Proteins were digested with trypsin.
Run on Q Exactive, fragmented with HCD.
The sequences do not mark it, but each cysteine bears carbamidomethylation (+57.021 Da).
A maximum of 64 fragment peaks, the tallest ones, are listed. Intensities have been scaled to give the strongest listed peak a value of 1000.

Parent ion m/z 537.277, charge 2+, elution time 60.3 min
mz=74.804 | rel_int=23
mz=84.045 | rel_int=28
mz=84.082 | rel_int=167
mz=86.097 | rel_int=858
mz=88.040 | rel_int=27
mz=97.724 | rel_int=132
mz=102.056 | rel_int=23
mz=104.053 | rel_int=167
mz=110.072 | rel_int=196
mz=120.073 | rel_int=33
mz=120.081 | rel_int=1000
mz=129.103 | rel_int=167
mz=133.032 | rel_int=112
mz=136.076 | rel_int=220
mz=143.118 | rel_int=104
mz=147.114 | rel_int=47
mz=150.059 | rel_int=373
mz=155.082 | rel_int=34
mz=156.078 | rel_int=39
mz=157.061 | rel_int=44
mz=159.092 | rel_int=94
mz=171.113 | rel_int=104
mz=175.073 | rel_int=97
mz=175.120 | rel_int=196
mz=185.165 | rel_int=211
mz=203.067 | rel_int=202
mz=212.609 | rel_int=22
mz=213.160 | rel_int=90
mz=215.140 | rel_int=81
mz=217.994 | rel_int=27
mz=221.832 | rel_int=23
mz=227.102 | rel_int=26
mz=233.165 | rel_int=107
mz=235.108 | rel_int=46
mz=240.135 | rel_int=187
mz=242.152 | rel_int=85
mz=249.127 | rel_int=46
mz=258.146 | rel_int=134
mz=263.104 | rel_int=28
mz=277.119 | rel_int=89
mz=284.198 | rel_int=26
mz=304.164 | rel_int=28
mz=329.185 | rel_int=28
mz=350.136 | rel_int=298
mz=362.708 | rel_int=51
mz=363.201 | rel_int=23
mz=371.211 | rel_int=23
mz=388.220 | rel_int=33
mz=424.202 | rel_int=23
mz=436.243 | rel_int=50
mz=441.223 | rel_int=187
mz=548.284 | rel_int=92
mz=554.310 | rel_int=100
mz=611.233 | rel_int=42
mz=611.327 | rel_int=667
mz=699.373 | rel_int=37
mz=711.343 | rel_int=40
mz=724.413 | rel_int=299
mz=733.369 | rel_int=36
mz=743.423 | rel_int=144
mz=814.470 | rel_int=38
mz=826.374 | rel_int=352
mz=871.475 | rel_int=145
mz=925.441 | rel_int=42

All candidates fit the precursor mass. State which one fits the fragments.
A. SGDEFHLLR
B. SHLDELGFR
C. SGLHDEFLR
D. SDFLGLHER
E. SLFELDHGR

D

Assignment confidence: 0.99
Labelled peaks: {"imm. F": 120.081, "imm. L/I": 86.097, "y5": 611.327, "y6": 724.413, "b3": 350.136, "b2": 203.067, "y1": 175.120, "imm. H": 110.072, "y3": 441.223, "y7": 871.475, "LG-CO internal": 143.118, "LG internal": 171.113, "y4": 554.310, "a2": 175.073, "y6^2": 362.708, "y7^2": 436.243, "DF-CO internal": 235.108, "y2": 304.164, "DF internal": 263.104, "imm. E-H2O": 84.045, "imm. D": 88.040, "LGL internal": 284.198, "imm. E": 102.056, "y3-NH3": 424.202}